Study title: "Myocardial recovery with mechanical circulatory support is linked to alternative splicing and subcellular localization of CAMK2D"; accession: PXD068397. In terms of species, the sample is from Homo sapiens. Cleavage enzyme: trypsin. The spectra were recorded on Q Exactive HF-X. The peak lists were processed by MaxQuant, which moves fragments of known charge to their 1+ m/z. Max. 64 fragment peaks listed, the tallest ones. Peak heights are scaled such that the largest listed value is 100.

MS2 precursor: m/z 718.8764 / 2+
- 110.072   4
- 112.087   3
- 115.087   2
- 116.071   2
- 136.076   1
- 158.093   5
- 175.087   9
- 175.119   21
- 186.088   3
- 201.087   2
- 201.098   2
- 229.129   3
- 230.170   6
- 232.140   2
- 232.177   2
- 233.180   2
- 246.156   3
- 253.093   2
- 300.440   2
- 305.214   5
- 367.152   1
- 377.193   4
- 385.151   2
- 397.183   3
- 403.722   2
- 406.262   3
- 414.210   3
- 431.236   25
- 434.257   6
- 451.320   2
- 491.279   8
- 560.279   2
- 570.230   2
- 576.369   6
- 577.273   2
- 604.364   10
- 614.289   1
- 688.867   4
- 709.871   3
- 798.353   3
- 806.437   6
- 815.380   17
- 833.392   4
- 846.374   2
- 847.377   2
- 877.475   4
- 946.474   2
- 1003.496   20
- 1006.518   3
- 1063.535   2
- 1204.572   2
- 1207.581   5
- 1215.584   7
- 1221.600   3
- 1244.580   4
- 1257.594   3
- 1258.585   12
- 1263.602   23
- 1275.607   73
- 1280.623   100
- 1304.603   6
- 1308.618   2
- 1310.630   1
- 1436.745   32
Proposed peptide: [+304.2071]-EGLW[+15.9949]AEGQAR
Reliability: probable, 90%
Next best: none close
PTMs: a TMTpro tag on the N-terminus and oxidation on W4; Elemental formula: C56[13C]7H98N16[15N]2O20; Share of listed intensity explained: 39%; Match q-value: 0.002; Protein: Synemin (SYNM, O15061); Protein positions: 50-59; Organism: Homo sapiens; Measured neutral mass: 1435.738 Da
Explained peaks: R-17 immonium at 112.087, y1-17 at 158.093, y1 at 175.119, y2-17 at 229.129, y2 at 246.156, intact tag at 305.214, a1 at 406.262, y4-17 at 414.210, y4 at 431.236, b1 at 434.257, b2 at 491.279, y5 at 560.279, a3 at 576.369, b3 at 604.364, y6-17 at 614.289, prec-18^2+ at 709.871, b4 at 806.437, y7-18 at 815.380, y7 at 833.392, b5 at 877.475, y8 at 946.474, y9 at 1003.496, b6 at 1006.518, b7 at 1063.535, prec at 1436.745